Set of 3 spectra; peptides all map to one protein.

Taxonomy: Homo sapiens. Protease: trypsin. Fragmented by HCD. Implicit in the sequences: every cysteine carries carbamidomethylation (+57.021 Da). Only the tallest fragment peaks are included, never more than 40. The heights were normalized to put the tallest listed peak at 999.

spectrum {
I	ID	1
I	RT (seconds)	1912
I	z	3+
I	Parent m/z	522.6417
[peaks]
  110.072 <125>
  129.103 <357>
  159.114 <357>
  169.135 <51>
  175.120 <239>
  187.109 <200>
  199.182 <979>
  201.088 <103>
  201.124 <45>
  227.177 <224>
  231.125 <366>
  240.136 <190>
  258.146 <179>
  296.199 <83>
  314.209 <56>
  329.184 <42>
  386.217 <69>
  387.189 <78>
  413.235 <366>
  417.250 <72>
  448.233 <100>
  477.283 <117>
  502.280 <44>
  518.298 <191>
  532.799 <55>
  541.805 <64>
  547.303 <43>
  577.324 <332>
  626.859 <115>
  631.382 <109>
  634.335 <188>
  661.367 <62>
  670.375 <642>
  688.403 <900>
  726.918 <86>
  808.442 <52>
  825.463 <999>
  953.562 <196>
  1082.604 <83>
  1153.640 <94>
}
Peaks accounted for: {"110.072": "immonium H", "159.114": "int SV-CO", "175.120": "y1", "187.109": "int SV", "199.182": "a2", "201.088": "int AE", "201.124": "int LS", "227.177": "b2", "240.136": "int EK-H2O", "258.146": "int EK", "296.199": "b3-H2O", "314.209": "b3", "329.184": "int AEK", "387.189": "int SVAE", "413.235": "y7²⁺", "417.250": "y3", "477.283": "y8²⁺", "518.298": "y4", "532.799": "y9-H2O²⁺", "541.805": "y9²⁺", "577.324": "y10²⁺", "626.859": "y11²⁺", "631.382": "y5", "661.367": "y12-H2O²⁺", "670.375": "y12²⁺", "688.403": "y6", "726.918": "y13²⁺", "808.442": "y7-NH3", "825.463": "y7", "953.562": "y8", "1082.604": "y9", "1153.640": "y10"}
Potential peptides: {"LLSVAEKHGLTLER": "very high"}

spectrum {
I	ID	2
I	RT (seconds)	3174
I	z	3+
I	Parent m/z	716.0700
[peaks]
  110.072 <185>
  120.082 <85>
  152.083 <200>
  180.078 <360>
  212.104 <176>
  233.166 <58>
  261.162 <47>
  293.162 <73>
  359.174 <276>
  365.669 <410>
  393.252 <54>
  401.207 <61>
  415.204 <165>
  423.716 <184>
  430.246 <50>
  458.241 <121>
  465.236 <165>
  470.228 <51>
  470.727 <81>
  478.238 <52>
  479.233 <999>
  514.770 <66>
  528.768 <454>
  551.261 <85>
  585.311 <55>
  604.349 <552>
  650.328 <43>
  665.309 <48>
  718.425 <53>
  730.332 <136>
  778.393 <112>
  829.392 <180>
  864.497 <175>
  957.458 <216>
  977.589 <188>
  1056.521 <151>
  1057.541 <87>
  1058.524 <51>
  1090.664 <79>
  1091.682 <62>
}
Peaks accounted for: {"110.072": "immonium H", "120.082": "immonium F", "152.083": "a1", "180.078": "b1", "212.104": "int PN", "233.166": "int LF-CO", "261.162": "int LF", "293.162": "b2", "359.174": "int PNF", "365.669": "b6²⁺", "393.252": "y3", "415.204": "b7²⁺", "458.241": "int PNFV", "470.228": "b8-H2O²⁺", "479.233": "b8²⁺", "528.768": "b9²⁺", "585.311": "b10²⁺", "604.349": "y5", "730.332": "b6", "864.497": "y7", "957.458": "b8", "977.589": "y8", "1056.521": "b9", "1090.664": "y9"}
Potential peptides: {"[Acetyl]-HLANHDVQVILFLPNFVK": "very high"}

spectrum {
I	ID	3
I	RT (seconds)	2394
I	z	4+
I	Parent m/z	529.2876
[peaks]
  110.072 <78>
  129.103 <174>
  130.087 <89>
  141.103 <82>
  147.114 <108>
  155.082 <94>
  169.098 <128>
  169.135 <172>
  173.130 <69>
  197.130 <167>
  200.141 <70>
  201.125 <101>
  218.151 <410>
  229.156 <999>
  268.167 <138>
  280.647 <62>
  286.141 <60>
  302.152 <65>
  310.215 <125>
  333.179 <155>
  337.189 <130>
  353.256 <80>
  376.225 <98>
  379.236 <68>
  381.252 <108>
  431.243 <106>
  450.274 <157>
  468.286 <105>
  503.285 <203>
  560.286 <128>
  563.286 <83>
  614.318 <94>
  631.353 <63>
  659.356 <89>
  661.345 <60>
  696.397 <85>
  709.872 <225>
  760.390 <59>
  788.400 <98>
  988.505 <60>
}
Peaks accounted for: {"110.072": "immonium H", "129.103": "y1-H2O", "130.087": "y1-NH3", "141.103": "a2", "147.114": "y1", "169.098": "b2", "169.135": "int PV-CO", "197.130": "int PV", "200.141": "y2-H2O", "201.125": "y2-NH3", "218.151": "y2", "268.167": "b3", "286.141": "int GID", "310.215": "int PVL", "333.179": "y3", "353.256": "a4", "381.252": "b4", "431.243": "int PPVH", "450.274": "b5-H2O", "468.286": "b5", "503.285": "y5", "560.286": "int PPVHE", "563.286": "y10²⁺", "614.318": "y6-NH3", "659.356": "int PPVHEV", "661.345": "y12²⁺", "696.397": "b7", "709.872": "y13²⁺", "760.390": "y7", "988.505": "y9"}
Potential peptides: {"APVLSIDPPVHEVEQGIDAK": "very high"}

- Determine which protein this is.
  Enhancer of mRNA-decapping protein 3 (EDC3, Q96F86).

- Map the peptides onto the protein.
  LLSVAEKHGLTLER (290-303), HLANHDVQVILFLPNFVK (356-373), APVLSIDPPVHEVEQGIDAK (437-456).

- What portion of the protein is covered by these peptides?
  Of 508 residues, they cover 52 (10%).